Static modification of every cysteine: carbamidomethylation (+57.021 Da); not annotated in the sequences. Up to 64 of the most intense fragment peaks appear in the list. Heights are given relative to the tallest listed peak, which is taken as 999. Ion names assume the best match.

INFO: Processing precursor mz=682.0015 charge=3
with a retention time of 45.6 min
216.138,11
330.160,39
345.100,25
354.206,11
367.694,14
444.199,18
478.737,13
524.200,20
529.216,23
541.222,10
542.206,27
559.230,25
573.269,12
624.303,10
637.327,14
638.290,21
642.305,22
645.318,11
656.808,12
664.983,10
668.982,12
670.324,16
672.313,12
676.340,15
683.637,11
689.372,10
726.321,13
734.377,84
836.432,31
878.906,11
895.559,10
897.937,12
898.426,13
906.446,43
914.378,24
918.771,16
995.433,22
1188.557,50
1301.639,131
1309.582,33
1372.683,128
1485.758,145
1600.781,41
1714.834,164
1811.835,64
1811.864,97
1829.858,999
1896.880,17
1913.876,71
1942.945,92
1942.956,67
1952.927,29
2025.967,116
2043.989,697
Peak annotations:
ion	m/z
y7	637.327
y8 +P	734.377
y8++	367.694
y12	1188.557
y13 +L	1301.639
y14 +A	1372.683
y15 +L	1485.758
y16 +D	1600.781
y17 +N	1714.834
y18 +D	1829.858
y19 +I	1942.945
b3 +TID	330.160
b4 +N	444.199
b5 +D	559.230
b6 +L	672.313
y18-H2O	1811.864
b5-H2O	541.222
b5-NH3	542.206
b7-NH3	726.321
precursor	2043.989
internal DND	345.100
Top hit: TIDNDLALTDHTPGFGSAAK [99%]
Elemental formula: C88H138N24O32
Theoretical neutral mass: 2042.9909 Da
Share of listed intensity explained: 77%
Cleavages seen: 10 of 19
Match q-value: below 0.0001
Observed mass: 2042.983 Da

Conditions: Digestion was done with trypsin.